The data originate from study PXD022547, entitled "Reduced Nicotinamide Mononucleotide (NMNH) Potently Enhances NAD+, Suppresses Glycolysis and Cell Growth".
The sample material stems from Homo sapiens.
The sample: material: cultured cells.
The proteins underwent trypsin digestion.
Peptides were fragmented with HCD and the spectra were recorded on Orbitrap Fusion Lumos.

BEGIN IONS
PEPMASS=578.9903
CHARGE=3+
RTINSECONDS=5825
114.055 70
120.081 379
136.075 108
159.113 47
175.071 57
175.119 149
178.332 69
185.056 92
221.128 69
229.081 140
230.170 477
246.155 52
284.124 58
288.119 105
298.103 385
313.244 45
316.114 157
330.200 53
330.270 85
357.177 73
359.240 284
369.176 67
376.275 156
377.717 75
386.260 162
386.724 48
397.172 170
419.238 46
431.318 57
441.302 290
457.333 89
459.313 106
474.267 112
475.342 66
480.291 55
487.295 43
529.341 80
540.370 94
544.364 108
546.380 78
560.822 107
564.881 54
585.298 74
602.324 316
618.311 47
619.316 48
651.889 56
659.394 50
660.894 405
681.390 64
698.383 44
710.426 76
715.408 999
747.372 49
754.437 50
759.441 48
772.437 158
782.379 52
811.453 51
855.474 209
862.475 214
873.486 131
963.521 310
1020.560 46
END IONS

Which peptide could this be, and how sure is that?
[+42.0106]-ADSVK[+229.1629]TFLQDLAR
Probability: 0.99
Next best: -

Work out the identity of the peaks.
114.06 -> b1+ | 120.08 -> Imm-F | 175.12 -> y1+ | 229.08 -> b2+ | 230.17 -> cleaved tag | 246.16 -> y2+ | 288.12 -> a3+ | 298.10 -> b3-H2O+ | 316.11 -> b3+ | 357.18 -> int. LQD | 359.24 -> y3+ | 377.72 -> b5-H2O++ | 386.72 -> b5++ | 397.17 -> b4-H2O+ | 431.32 -> int. K[+229.1629]T-CO | 441.30 -> int. K[+229.1629]T-H2O | 457.33 -> int. VK[+229.1629] | 459.31 -> int. K[+229.1629]T | 474.27 -> y4+ | 544.36 -> int. SVK[+229.1629] | 585.30 -> y5-NH3+ | 602.32 -> y5+ | 651.89 -> y9-H2O++ | 659.39 -> int. DSVK[+229.1629] | 660.89 -> y9++ | 698.38 -> y6-NH3+ | 710.43 -> y10++ | 715.41 -> y6+ | 772.44 -> b5+ | 811.45 -> y12++ | 855.47 -> b6-H2O+ | 862.48 -> y7+ | 873.49 -> b6+ | 963.52 -> y8+ | 1020.56 -> b7+

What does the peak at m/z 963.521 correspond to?
Peak m/z 963.521 -> y8+: the last 8 residues (TFLQDLAR), charge 1+.